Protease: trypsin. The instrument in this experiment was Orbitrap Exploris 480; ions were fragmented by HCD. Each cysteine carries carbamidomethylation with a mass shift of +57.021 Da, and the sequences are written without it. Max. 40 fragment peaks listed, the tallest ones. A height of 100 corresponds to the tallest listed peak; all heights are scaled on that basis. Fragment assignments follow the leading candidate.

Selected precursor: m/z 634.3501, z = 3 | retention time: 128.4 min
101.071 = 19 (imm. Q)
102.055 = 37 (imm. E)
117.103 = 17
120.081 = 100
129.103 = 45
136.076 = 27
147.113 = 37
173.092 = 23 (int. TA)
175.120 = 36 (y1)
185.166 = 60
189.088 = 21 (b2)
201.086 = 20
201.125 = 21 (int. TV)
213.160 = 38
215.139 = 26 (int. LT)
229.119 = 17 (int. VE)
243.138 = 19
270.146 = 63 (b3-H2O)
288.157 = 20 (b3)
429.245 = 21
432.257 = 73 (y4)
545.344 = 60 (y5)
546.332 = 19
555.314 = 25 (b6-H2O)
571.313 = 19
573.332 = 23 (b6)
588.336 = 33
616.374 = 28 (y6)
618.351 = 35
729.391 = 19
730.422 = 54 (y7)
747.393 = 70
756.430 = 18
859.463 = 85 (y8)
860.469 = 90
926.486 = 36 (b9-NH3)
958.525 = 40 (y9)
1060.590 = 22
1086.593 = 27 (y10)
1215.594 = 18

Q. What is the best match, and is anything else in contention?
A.
1. STVLTAIEQVENALSAVR (very high, 99%)
Probably mixed in: IVDDLSSLTVLEAAELSK (3+, m/z 635.01): 147.113 (y1); 213.160 (b2); 618.351 (y6); 747.393 (y7); 860.469 (y8); 1060.590 (y10)